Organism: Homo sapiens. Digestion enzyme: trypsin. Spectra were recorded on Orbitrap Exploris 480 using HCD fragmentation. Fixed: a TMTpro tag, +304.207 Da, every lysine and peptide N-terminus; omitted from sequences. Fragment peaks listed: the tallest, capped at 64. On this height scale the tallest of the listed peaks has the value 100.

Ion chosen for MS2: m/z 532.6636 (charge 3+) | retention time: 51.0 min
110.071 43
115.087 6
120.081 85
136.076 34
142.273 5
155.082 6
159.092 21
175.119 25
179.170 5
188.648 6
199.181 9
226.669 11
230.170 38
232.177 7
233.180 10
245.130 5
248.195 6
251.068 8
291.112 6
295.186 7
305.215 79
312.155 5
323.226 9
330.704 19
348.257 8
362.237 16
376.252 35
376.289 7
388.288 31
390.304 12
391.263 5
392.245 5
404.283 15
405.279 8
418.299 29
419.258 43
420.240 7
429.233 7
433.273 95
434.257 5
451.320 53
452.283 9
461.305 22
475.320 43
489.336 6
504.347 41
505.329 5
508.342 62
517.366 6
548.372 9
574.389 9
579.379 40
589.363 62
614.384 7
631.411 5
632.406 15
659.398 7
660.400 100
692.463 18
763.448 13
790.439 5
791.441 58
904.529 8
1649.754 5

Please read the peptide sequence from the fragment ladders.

Precursor (3+) at m/z 532.6636: neutral mass 1594.969 Da.

y series from the C-terminal end, starting value H2O + H+ (19.018):
y1 451.320: +432.302 = K(+304.21)
y2 508.342: +57.022 = G
y3 579.379: +71.037 = A
y4 692.463: +113.084 = L/I
Beyond the last y ion, up to the whole peptide (MH+): 903.51 = a gap (residues unknown)

b-ion ladder, read starting at the N-terminus, from a single proton (1.007):
b1 376.252: +375.245 = A with the terminal +304.21
b2 475.320: +99.068 = V
b3 589.363: +114.043 = N
b4 660.400: +71.037 = A
b5 791.441: +131.041 = M
b6 904.529: +113.088 = L/I

The peptide assignment is AVNAMILAGK, for which the calculated mass is 1594.973 Da. Note that the steps do not separate L from I.

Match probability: 99%
Annotation:
451.32 → y1
508.34 → y2
579.38 → y3
692.46 → y4
376.25 → b1
475.32 → b2
589.36 → b3
660.40 → b4
791.44 → b5
904.53 → b6
348.26 → a1
632.41 → a4
763.45 → a5
305.22 → intact tag